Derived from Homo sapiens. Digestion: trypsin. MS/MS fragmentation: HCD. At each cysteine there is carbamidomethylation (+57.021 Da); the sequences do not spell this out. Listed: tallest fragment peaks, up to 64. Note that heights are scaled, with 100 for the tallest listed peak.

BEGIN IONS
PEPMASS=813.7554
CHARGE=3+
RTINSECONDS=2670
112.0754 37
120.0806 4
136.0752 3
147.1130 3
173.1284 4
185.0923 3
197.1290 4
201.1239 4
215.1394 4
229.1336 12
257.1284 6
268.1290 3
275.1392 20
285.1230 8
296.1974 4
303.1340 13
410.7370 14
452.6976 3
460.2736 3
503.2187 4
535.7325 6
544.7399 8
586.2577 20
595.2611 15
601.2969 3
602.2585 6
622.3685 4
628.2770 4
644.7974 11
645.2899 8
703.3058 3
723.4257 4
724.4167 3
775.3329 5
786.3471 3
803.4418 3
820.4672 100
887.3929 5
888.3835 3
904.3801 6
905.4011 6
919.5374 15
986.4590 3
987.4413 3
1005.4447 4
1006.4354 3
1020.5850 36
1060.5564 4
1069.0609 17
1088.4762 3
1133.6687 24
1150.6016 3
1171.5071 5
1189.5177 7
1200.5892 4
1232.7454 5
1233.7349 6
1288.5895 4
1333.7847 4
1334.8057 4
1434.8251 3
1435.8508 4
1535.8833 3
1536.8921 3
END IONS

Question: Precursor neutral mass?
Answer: Take the m/z, subtract 1.00728, multiply what remains by 3, and you get 2438.244 Da.

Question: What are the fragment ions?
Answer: [(147.11, "y1 +K"), (622.37, "y5"), (723.43, "y6 +T"), (820.47, "y7 +P"), (410.74, "y7(2+)"), (919.54, "y8 +V"), (460.27, "y8(2+)"), (1020.59, "y9 +T"), (1133.67, "y10 +I"), (1232.75, "y11 +V"), (1333.78, "y12 +T"), (1434.83, "y13 +T"), (1535.88, "y14 +T"), (1069.06, "y19(2+)"), (1150.60, "y20(2+) +Y"), (303.13, "b2 +[Acetyl]-PY"), (628.28, "b5 +PNN"), (775.33, "b6 +F"), (904.38, "b7 +E"), (1005.44, "b8 +T"), (803.44, "y7-17"), (1060.56, "y19-17(2+)"), (285.12, "b2-18"), (1088.48, "b9-18"), (1189.52, "b10-18"), (1288.59, "b11-18"), (112.08, "a1"), (275.14, "a2"), (173.13, "int TV-28"), (197.13, "int VP"), (201.12, "int TV"), (215.14, "int IT"), (602.26, "int PNNFE"), (703.31, "int PNNFET"), (120.08, "imm. F"), (136.08, "imm. Y"), (1536.89, "y14 isotope")]

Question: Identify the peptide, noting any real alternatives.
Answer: [Acetyl]-PYPNNFETTTVITVPTGYRVK
Posterior probability: 99%
Next best: none found

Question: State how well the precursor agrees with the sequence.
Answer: With a calculated m/z of 813.7567, the error comes to -1.6 ppm.

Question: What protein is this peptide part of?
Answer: Complement C1r subcomponent (C1R, P00736), residues 37 to 57.